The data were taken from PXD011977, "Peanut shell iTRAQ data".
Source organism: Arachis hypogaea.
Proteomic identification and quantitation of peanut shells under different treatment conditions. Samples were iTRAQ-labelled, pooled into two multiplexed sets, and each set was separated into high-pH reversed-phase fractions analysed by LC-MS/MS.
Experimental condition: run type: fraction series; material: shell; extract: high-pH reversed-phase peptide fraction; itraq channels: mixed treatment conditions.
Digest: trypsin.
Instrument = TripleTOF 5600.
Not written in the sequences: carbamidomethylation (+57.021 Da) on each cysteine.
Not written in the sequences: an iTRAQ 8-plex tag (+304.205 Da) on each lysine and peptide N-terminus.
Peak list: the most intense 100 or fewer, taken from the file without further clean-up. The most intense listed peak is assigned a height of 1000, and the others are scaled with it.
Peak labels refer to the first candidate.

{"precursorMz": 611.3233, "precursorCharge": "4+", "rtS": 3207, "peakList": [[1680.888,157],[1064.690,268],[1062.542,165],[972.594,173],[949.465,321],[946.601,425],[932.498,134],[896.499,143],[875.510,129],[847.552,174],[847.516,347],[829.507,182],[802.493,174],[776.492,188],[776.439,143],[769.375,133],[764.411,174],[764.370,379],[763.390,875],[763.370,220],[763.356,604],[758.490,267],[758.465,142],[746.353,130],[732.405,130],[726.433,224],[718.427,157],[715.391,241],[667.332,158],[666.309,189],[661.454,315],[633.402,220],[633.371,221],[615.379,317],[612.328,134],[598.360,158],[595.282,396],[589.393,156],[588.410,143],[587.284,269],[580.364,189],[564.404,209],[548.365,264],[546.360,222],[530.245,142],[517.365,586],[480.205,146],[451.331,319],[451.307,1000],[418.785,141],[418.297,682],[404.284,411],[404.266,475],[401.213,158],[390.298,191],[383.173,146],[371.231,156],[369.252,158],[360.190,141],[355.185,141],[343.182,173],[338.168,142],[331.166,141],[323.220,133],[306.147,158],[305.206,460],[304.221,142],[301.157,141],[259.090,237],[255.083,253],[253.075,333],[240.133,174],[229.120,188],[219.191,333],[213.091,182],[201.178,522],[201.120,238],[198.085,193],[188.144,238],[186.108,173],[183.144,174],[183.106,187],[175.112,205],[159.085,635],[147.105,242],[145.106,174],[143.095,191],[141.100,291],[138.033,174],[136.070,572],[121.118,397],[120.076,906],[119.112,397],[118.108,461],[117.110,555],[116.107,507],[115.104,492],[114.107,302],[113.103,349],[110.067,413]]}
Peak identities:
m/z 595.282: y5
m/z 666.309: y6 +A
m/z 763.370: y7 +P
m/z 949.465: y8 +W
m/z 1062.542: y9 +I
m/z 404.284: b1 +V
m/z 517.365: b2 +I
m/z 588.410: b3 +A
m/z 776.492: b5 +TS
m/z 847.516: b6 +A
m/z 946.601: b7 +V
m/z 746.353: y7-NH3
m/z 587.284: y10-H2O^2
m/z 758.465: b5-H2O
m/z 829.507: b6-H2O
m/z 113.103: tag reporter
m/z 114.107: tag reporter
m/z 115.104: tag reporter
m/z 116.107: tag reporter
m/z 117.110: tag reporter
m/z 118.108: tag reporter
m/z 119.112: tag reporter
m/z 121.118: tag reporter
Rank 1: VIATSAVFGTEIWPAAEYGR
Reliability: very high
PTMs: only the fixed ones; Calculated mass: 2441.2898 Da; Precursor mass error: -10.5 ppm; Intensity explained: 28%; Cleavages seen: 11 of 19; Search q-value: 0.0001; Precursor neutral mass: 2441.264 Da; Order not shown by the fragments: T4-S5, F8-E11, A16-R20